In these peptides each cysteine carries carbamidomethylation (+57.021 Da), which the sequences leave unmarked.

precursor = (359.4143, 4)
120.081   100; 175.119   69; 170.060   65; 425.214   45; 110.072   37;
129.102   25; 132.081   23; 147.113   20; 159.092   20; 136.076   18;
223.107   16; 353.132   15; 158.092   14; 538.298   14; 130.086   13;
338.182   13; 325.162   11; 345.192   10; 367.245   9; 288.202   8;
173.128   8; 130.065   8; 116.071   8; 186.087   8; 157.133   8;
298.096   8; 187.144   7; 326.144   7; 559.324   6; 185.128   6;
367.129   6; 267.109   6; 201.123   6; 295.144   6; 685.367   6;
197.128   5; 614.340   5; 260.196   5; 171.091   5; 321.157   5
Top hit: WCHEHFLSYR
Confidence: firm, 99%
Precursor error: -1.2 ppm
Precursor neutral mass: 1433.628 Da
Order not fixed by the main ion series: W1-H5
Ion assignments: [(110.072, "imm. H"), (120.081, "imm. F"), (136.076, "imm. Y"), (158.092, "y1-NH3"), (159.092, "imm. W"), (173.128, "int(LS-CO)"), (175.119, "y1"), (201.123, "int(LS)"), (267.109, "int(HE)"), (298.096, "int(CH)"), (321.157, "y2-NH3"), (338.182, "y2"), (425.214, "y3"), (538.298, "y4"), (685.367, "y5")]

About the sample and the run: organism=Neurospora crassa. Digestion was done with trypsin. The instrument used was Q Exactive.